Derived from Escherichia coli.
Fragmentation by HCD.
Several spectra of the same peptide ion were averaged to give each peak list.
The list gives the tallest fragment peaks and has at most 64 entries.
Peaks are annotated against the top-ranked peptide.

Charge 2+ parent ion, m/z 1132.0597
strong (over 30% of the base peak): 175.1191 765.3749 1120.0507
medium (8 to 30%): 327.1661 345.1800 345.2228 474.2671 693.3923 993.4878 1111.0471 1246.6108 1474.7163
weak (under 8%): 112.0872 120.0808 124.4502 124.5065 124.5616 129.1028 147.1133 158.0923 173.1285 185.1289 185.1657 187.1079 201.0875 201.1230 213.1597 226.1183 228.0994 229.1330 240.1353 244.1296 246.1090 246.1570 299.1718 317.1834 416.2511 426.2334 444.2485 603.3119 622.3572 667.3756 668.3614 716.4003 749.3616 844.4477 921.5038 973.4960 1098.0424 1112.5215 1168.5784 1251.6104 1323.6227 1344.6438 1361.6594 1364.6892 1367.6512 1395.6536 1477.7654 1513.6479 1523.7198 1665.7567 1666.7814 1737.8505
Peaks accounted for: 112.09 R-17 immonium; 158.09 y1-17; 175.12 y1; 187.11 b2; 226.12 b3-18; 228.10 int. SGT-18; 229.13 y2-17; 244.13 b3; 246.11 int. SGT; 246.16 y2; 317.18 a4; 327.17 b4-18; 345.18 b4; 345.22 y3; 416.25 a5; 426.23 b5-18; 444.25 b5; 474.27 y4; 603.31 y5; 716.40 y6; 844.45 y7; 973.50 y8
Call: VSGTVLADIDTM[Oxidation]AEQIEEVAR
Match confidence: confident
Modified residues: oxidation on M12; Chemical formula: C94H159N25O37S; Explained intensity: 32%; Backbone bonds with an ion: 12 of 20